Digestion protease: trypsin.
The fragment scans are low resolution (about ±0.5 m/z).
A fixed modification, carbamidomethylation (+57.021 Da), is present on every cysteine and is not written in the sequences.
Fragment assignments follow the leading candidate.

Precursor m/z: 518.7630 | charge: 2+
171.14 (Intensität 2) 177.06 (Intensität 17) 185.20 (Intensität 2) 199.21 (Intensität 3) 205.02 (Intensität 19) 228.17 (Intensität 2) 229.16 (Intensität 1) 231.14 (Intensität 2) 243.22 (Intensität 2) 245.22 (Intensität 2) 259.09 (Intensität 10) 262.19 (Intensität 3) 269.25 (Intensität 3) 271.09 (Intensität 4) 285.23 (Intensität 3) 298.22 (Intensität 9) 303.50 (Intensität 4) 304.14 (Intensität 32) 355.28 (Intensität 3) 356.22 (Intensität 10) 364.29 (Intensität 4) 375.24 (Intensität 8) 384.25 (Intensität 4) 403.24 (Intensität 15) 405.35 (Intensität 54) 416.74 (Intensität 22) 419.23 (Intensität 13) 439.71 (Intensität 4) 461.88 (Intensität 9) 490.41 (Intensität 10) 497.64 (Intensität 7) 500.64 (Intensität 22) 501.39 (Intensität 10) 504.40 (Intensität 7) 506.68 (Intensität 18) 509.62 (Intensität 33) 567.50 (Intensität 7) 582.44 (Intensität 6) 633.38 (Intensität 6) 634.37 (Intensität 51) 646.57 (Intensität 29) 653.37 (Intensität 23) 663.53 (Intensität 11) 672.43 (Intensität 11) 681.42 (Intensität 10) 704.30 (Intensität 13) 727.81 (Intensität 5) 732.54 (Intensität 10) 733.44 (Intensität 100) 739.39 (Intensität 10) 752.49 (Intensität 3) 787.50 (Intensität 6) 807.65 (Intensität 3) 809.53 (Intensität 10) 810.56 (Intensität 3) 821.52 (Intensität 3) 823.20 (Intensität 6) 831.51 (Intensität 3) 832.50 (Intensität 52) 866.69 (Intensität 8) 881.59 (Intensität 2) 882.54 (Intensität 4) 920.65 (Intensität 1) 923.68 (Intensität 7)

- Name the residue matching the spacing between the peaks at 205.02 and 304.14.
  That is a gap of 99.12, so it matches valine (V) (residue mass 99.07).

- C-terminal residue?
  Lysine (K)

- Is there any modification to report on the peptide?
  Yes, specifically a heavy SILAC label on K9.

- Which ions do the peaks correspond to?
  177.06 -> a2, 205.02 -> b2, 269.25 -> y2, 304.14 -> b3, 356.22 -> y3, 403.24 -> b4, 416.74 -> y7++, 490.41 -> y8++ or a5, 509.62 -> precursor-H2O++, 634.37 -> y5, 653.37 -> a6, 681.42 -> b6, 733.44 -> y6, 832.50 -> y7, 882.54 -> b8

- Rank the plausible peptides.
  GFVVDYSNK[Label:13C(6)15N(2)] (99%)

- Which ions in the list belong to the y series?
  y2, y3, y5, y6 and y7.

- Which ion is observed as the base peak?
  m/z 733.44 = y6; the last 6 residues (VDYSNK), charge 1+.